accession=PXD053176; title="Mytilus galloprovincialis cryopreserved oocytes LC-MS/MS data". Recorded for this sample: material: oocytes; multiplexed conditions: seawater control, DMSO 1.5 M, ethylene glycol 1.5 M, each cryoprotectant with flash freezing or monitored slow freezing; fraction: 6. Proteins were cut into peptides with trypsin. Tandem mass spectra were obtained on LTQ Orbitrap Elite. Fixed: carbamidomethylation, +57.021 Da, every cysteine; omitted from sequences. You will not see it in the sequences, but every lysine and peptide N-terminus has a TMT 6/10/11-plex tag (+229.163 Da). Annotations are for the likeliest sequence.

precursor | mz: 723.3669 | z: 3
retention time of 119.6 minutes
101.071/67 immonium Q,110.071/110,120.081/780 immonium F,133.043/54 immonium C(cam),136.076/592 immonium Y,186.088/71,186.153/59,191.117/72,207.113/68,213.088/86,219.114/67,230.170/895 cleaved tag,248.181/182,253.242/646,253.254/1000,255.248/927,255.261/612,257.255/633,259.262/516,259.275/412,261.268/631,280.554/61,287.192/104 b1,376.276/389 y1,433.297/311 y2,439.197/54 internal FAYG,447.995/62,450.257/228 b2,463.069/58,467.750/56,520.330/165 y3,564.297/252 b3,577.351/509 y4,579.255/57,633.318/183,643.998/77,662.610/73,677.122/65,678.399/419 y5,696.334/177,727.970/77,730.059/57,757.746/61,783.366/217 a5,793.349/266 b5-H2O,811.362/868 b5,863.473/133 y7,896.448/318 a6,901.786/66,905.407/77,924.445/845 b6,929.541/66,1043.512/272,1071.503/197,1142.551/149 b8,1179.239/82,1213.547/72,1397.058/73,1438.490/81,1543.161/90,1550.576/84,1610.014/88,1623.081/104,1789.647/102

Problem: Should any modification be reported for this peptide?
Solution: No modification to report.

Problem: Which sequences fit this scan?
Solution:
- GYNCSLFAYGQTGSGK (confidence 98%)

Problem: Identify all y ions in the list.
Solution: y1, y2, y3, y4, y5 and y7.

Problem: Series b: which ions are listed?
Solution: b1, b2, b3, b5, b6 and b8.

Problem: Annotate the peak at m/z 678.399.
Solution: The ion y5 accounts for m/z 678.399: the last 5 residues (TGSGK), charge 1+.

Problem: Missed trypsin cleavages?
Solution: None present.